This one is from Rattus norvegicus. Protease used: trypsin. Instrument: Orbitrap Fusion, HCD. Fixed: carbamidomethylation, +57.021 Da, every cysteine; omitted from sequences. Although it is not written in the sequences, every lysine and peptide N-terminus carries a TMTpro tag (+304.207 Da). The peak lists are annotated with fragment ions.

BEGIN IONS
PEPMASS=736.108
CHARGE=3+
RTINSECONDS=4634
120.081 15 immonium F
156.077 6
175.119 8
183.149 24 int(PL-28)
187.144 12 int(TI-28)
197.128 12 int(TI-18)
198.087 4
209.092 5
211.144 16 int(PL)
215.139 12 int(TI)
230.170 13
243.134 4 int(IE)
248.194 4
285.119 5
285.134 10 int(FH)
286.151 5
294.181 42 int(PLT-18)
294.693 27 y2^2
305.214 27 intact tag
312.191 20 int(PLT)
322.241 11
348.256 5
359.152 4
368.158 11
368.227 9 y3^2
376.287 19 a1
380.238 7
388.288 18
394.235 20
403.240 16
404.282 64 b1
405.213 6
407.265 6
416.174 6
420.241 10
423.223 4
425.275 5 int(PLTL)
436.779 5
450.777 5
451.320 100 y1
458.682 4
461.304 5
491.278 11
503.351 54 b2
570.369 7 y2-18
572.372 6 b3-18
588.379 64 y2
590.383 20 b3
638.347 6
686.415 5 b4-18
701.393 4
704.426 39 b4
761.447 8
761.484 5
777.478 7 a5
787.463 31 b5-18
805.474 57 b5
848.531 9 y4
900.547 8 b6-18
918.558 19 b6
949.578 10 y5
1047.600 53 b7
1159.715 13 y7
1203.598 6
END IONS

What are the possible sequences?
VVSNTIEPLTLFHK (confident)

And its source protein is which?
Microtubule-associated protein 1A (Map1a, P34926), residues 179 to 192 (shared; other genes: 2).

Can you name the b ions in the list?
b1, b2, b3, b4, b5, b6 and b7.